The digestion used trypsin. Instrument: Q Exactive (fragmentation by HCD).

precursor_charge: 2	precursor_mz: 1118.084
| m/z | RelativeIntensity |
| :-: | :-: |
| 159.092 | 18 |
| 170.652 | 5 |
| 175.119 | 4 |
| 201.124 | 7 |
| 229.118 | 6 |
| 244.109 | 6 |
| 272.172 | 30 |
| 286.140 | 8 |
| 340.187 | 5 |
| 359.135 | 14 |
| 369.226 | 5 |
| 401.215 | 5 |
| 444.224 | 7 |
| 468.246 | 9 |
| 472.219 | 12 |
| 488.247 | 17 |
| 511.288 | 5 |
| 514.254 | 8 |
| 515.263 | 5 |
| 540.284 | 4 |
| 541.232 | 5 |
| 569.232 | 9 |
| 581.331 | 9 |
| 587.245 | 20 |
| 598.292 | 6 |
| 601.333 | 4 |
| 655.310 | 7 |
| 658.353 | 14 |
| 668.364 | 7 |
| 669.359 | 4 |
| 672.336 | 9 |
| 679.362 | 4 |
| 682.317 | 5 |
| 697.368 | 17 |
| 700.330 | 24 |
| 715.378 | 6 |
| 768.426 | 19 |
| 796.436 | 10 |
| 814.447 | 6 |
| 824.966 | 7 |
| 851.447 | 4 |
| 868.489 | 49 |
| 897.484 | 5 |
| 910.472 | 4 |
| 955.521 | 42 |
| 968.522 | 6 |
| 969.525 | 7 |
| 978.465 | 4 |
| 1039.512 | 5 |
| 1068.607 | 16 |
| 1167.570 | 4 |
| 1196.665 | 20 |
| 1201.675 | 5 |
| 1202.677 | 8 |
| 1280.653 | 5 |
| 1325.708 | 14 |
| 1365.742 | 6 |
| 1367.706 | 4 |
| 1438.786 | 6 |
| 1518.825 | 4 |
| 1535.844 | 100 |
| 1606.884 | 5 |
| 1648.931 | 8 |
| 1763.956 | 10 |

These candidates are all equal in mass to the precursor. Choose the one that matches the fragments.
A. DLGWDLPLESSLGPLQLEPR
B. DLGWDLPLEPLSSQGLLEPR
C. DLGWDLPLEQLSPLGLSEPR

C, DLGWDLPLEQLSPLGLSEPR. Matches among the b and y ions: 18 for A, 18 for B and 26 for C.

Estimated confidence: very strong
Fragment assignments: y1+ (175.119); y2+ (272.172); y3+ (401.215); y4+ (488.247); y5+ (601.333); y6+ (658.353); y8+ (868.489); y9+ (955.521); y10+ (1068.607); y11+ (1196.665); y12+ (1325.708); y13+ (1438.786); y14+ (1535.844); y14++ (768.426); y15+ (1648.931); y15++ (824.966); y16+ (1763.956); b2+ (229.118); b3+ (286.140); b4+ (472.219); b5+ (587.245); b6+ (700.330); b8+ (910.472); b9+ (1039.512); b10+ (1167.570); b11+ (1280.653); y14-NH3+ (1518.825); b5-H2O+ (569.232); b6-H2O+ (682.317); a2+ (201.124); a4+ (444.224); a6+ (672.336); internal GW (244.109); internal PLE (340.187); internal GWD (359.135); internal PLEQ (468.246); internal PLEQL (581.331); internal PLEQLS (668.364); imm(W) (159.092)